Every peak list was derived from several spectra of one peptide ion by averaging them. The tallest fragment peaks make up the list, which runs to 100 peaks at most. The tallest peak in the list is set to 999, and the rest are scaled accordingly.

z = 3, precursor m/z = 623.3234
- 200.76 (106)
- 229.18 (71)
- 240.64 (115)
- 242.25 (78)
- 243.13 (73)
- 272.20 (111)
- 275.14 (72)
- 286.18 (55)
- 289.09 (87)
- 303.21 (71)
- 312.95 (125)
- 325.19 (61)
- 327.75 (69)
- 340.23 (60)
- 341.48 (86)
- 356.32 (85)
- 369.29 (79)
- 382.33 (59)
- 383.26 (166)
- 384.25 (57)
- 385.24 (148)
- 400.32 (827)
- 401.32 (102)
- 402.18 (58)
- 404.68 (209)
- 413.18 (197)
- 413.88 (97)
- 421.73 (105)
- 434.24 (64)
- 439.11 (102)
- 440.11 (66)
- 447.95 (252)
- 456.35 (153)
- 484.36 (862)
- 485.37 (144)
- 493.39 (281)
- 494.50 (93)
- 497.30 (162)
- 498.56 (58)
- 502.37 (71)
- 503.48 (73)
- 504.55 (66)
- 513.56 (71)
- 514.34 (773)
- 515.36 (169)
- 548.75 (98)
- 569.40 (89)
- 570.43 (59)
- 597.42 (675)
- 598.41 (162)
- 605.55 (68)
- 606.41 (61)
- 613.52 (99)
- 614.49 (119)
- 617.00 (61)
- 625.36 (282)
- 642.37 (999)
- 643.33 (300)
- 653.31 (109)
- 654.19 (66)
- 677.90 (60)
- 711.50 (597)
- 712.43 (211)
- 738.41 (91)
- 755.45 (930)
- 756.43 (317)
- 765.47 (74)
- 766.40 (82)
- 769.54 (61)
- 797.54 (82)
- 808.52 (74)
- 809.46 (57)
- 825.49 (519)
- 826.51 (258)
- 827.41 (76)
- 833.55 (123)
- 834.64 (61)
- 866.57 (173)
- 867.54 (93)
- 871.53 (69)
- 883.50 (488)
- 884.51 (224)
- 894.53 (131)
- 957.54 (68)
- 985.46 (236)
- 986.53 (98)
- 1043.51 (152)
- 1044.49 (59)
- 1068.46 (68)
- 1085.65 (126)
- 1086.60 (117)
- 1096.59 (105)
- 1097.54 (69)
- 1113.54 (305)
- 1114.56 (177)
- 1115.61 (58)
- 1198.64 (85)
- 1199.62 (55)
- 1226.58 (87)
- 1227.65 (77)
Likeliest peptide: DRIVLNNC(+57.02)QLQNPQR (confident)
Intensity explained: 70% | Cleavages seen: 12 of 14 | Protein match: Membrane-bound lysozyme inhibitor of C-type lysozyme (mliC, P28224) | Stretches of unproven order: D1-R2, Q14-R15
Peak labels: 303.21 (y2), 400.32 (y3), 200.76 (y3^2), 514.34 (y4), 642.37 (y5), 755.45 (y6), 883.50 (y7), 1043.51 (y8), 272.20 (b2), 385.24 (b3), 484.36 (b4), 597.42 (b5), 711.50 (b6), 356.32 (b6^2), 825.49 (b7), 413.18 (b7^2), 985.46 (b8), 493.39 (b8^2), 1113.54 (b9), 1226.58 (b10), 677.90 (b11^2), 286.18 (y2-NH3), 382.33 (y3-H2O), 383.26 (y3-NH3), 497.30 (y4-NH3), 625.36 (y5-NH3), 738.41 (y6-NH3), 456.35 (a4), 569.40 (a5), 384.25 (y3-NH3+i), 401.32 (y3+i), 485.37 (b4+i), 515.36 (y4+i), 598.41 (b5+i), 643.33 (y5+i), 712.43 (b6+i), 756.43 (y6+i), 826.51 (b7+i), 884.51 (y7+i), 986.53 (b8+i), 1044.49 (y8+i), 1114.56 (b9+i), 1227.65 (b10+i)

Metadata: The sample comes from Escherichia coli. MS2 fragmentation method: HCD. The fragment scans are low resolution (about ±0.5 m/z).